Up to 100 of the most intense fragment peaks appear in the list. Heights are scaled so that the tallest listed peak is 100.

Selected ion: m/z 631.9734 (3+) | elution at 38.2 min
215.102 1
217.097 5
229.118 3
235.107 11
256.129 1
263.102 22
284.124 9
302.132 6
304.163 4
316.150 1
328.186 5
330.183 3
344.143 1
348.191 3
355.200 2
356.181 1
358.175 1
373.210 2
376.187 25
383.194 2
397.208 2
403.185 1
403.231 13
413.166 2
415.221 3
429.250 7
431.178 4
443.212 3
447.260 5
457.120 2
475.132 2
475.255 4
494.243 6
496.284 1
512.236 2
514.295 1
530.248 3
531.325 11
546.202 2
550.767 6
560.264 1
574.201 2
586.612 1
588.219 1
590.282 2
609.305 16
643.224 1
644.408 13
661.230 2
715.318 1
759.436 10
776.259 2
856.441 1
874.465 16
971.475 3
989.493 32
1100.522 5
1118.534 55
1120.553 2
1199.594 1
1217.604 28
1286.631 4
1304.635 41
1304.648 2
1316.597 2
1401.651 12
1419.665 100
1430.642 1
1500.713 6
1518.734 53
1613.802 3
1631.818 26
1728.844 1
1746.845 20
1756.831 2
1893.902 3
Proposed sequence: FDLVDSVEDDDLKVER [0.99]
Molecular formula: C81H128N20O32; Mass error: -1.0 ppm; Intensity explained: 87%; Bond coverage: 14 of 15; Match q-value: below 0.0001; Protein: HesB protein family (CCNA_02088, A0A0H3C9R3); Protein positions: 45-60; Taxon: Caulobacter vibrioides; Observed mass: 1892.898 Da; Residues whose order the peaks leave open: E15-R16
Annotation:
y2	304.163
y3	403.231
y4	531.325
y5	644.408
y6	759.436
y7	874.465
y8	989.493
y9	1118.534
y10	1217.604
y10++	609.305
y11	1304.635
y12	1419.665
y13	1518.734
y14	1631.818
y15	1746.845
b2	263.102
b3	376.187
b4	475.255
b5	590.282
y4-NH3	514.295
y8-H2O	971.475
y9-H2O	1100.522
y9-H2O++	550.767
y10-H2O	1199.594
y11-H2O	1286.631
y12-H2O	1401.651
y13-H2O	1500.713
y14-H2O	1613.802
y15-H2O	1728.844
b3-H2O	358.175
a2	235.107
a3	348.191
a4	447.260
precursor	1893.902
int VD	215.102
int DL	229.118
int SVE	316.150
int DLV	328.186
int VED	344.143
int LVDS	415.221
int DSVE	431.178
int DLVD	443.212
int EDDD	475.132

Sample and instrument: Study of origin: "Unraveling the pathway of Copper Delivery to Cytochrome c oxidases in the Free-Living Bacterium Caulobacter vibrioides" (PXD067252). Sample source (organism): Caulobacter vibrioides NA1000. Protein digestion was performed with trypsin. MS/MS acquired on timsTOF Pro.